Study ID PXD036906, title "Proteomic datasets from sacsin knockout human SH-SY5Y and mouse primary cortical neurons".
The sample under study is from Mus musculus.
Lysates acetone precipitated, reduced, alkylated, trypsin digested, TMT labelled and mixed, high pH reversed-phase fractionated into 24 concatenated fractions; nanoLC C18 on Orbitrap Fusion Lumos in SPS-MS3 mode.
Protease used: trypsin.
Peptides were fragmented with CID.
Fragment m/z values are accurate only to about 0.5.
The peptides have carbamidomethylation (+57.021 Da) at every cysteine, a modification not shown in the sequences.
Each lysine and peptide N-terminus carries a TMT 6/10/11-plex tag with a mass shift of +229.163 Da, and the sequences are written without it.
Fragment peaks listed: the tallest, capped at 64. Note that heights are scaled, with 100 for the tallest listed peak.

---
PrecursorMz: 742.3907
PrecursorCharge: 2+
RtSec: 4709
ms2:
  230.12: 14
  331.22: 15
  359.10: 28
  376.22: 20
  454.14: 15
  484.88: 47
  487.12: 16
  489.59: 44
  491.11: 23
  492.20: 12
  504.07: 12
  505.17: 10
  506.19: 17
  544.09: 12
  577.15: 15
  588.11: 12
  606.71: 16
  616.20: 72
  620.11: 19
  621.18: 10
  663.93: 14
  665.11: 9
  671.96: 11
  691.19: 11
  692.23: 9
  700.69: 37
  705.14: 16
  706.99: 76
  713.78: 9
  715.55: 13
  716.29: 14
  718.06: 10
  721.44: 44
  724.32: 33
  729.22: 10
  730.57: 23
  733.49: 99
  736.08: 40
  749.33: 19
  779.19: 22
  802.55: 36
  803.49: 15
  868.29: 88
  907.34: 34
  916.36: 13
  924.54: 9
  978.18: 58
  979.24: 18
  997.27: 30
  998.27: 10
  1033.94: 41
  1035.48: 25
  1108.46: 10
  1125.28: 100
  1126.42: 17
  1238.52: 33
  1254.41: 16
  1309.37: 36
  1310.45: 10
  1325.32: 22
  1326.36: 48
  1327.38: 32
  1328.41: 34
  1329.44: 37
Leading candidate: EQEYQAFLAR (confidence 0.99)
Modified residues: only the fixed ones | Molecular formula: C64[13C]4H103N16[15N]O20 | Intensity explained: 43% | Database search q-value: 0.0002 | Measured neutral mass: 1482.767 Da | Order not fixed by the main ion series: E1-Q2, F7-L8
Ion assignments: 331.22 -> a(1) | 359.10 -> y(3) or b(1) | 487.12 -> b(2) | 506.19 -> y(4) | 577.15 -> y(5) | 588.11 -> a(3) | 616.20 -> b(3) | 705.14 -> y(6) | 733.49 -> parent-18^2 | 779.19 -> b(4) | 868.29 -> y(7) | 907.34 -> b(5) | 978.18 -> b(6) | 979.24 -> b(6) 13C | 997.27 -> y(8) | 998.27 -> y(8) 13C | 1108.46 -> y(9)-17 or b(7)-17 | 1125.28 -> y(9) or b(7) | 1238.52 -> b(8) | 1309.37 -> b(9) | 1310.45 -> b(9) 13C